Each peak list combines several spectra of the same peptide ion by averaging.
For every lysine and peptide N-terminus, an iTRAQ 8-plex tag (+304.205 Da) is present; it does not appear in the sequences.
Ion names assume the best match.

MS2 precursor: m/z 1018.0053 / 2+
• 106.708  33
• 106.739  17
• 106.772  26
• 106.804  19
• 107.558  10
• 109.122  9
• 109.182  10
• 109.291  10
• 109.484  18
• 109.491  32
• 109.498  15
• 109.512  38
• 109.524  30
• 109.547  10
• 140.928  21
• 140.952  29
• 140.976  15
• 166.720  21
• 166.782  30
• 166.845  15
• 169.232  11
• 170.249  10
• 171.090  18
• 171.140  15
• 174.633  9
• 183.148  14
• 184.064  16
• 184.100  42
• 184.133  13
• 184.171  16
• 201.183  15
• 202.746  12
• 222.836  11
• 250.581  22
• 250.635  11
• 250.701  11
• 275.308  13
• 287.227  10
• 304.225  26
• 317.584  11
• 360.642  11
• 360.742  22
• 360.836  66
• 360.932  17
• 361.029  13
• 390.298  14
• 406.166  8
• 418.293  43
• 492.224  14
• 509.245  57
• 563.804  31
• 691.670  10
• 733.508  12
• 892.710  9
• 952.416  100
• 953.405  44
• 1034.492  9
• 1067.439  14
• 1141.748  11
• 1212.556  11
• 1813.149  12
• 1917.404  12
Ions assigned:
ion	m/z
y4	509.245
y9	952.416
y10	1067.439
b1	418.293
y4-17	492.224
a1	390.298
y9 iso1	953.405
Best candidate: LPPLQDDGPSSDNYGR
Match probability: 90%
Alternative assignments: none close
Elemental formula: C80[13C]7H135N24[15N]O31
Calculated monoisotopic mass: 2033.9961 Da
Share of listed intensity explained: 23%
Protein: DEAD-box ATP-dependent RNA helicase 3, chloroplastic (RH3, Q8L7S8)
Taxon: Arabidopsis thaliana

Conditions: Sample from Arabidopsis thaliana. Fragmentation method: HCD.